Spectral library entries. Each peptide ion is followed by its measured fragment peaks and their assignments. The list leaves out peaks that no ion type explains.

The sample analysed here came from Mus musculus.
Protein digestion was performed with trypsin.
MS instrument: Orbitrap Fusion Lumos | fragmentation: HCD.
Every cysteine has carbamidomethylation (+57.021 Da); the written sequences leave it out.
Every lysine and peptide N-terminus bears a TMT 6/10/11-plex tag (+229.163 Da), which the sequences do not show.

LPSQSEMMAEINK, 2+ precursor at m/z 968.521
230.17=1000 (intact tag)
295.14=35 (int. PSQ-H2O)
313.15=24 (int. PSQ)
315.26=223 (a1+)
343.25=248 (b1+)
376.28=287 (y1+)
490.32=173 (y2+)
529.23=49 (int. PSQSE)
603.40=92 (y3+)
660.27=38 (int. PSQSEM)
714.43=36 (y4-H2O+)
732.44=57 (y4+)
742.43=29 (b5+)
803.48=104 (y5+)
871.47=65 (b6+)
934.52=91 (y6+)
1002.51=44 (b7+)
1065.57=64 (y7+)
1133.55=28 (b8+)
1194.61=36 (y8+)
1204.59=66 (b9+)
1281.64=80 (y9+)
1305.63=37 (a10+)
1333.63=81 (b10+)
1496.73=45 (y11+)
1575.77=27 (y12-H2O+)
1593.78=204 (y12+)
Match confidence: 0.99